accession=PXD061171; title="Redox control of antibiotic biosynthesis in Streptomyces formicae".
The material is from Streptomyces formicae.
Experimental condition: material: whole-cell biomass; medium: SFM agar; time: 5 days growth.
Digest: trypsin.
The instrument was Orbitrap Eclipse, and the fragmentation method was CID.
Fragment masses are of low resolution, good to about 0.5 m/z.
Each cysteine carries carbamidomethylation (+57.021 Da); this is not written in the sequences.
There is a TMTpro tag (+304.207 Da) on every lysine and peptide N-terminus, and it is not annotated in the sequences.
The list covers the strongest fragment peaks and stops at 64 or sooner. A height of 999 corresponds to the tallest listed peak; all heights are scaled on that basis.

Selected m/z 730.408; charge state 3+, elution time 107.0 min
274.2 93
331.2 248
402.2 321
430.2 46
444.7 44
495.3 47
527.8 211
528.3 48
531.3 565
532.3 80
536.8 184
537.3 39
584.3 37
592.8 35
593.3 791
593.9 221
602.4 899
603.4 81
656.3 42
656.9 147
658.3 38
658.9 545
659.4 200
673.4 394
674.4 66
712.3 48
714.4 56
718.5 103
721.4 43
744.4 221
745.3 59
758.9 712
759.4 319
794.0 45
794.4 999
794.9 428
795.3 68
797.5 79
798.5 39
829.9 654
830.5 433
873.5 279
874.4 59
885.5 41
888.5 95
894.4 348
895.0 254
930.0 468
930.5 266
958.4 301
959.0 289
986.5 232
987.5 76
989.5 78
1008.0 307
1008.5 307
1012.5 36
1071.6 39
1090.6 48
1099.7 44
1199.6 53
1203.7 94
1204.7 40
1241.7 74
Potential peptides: {"ENLGGLTTLLEAAAEAGVR": "high, 99%"}
Formula: C88[13C]7H162N24[15N]2O32
Calculated monoisotopic mass: 2188.2024 Da
Protein's organism: Streptomyces formicae
Precursor neutral mass: 2188.202 Da
Order not fixed by the main ion series: E1-G4, G5-L6
Labelled peaks: 274.2 -> y2 | 331.2 -> y3 | 402.2 -> y4 | 531.3 -> y5 | 673.4 -> y7 | 744.4 -> y8 | 873.5 -> y9 | 986.5 -> y10 | 1099.7 -> y11 | 718.5 -> b4 | 888.5 -> b6 | 989.5 -> b7 | 1090.6 -> b8 | 1203.7 -> b9 | 658.9 -> b10(2+) | 758.9 -> b12(2+) | 794.4 -> b13(2+) | 829.9 -> b14(2+) | 894.4 -> b15(2+) | 930.0 -> b16(2+) | 958.4 -> b17(2+) | 1008.0 -> b18(2+) | 584.3 -> y6-H2O | 656.3 -> y7-NH3 | 593.3 -> b9-H2O(2+) | 714.4 -> b11-H2O(2+) | 885.5 -> b15-H2O(2+) | 602.4 -> y6 or b9(2+) | 532.3 -> y5+i | 674.4 -> y7+i | 745.3 -> y8+i | 874.4 -> y9+i | 987.5 -> y10+i | 1204.7 -> b9+i